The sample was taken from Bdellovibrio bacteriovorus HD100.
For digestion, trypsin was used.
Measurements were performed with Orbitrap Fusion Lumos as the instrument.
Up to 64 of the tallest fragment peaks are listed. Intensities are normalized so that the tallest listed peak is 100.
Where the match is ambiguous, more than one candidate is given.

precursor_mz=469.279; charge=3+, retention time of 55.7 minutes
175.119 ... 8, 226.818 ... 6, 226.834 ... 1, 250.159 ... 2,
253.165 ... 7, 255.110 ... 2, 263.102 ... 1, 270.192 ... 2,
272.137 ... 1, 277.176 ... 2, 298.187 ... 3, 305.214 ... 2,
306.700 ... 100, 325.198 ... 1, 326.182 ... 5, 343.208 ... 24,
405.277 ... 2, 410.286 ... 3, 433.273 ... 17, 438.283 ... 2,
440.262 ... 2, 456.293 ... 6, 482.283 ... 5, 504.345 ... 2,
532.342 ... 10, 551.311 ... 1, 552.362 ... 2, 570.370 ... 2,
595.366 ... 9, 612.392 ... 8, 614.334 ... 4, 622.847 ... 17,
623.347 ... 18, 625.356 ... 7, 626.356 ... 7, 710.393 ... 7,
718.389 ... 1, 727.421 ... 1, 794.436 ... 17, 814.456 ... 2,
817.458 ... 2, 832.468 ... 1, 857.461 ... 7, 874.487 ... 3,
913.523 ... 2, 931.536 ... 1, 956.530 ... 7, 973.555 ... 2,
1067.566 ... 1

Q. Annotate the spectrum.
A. y1 (175.119), y4^2 (250.159), internal-FD (263.102), internal-LR (270.192), y5-NH3^2 (298.187), intact tag (305.214), y5^2 (306.700), y3-H2O (325.198), y3-NH3 (326.182), y3 (343.208), a1 (405.277), b1 (433.273), internal-LRPA (438.283), y4-NH3 (482.283), a2 (504.345), b2 (532.342), y5-NH3 (595.366), y5 (612.392), y6-NH3 (710.393), y6 (727.421), b4 (794.436), y7-NH3 (857.461), y7 (874.487), y8-NH3 (956.530), y8 (973.555)

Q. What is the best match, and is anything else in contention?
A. [TMTpro]-QVFDLRPAR [almost certain]

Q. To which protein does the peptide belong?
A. S-adenosylmethionine synthase (metK, Q6MPK2), residues 332 to 340.

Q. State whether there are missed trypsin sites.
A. The peptide contains none.

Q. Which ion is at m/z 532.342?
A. At m/z 532.342 the ion is b2, which denotes the first 2 residues (QV), charge 1+.

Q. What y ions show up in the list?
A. y1, y3, y4, y5, y6, y7 and y8.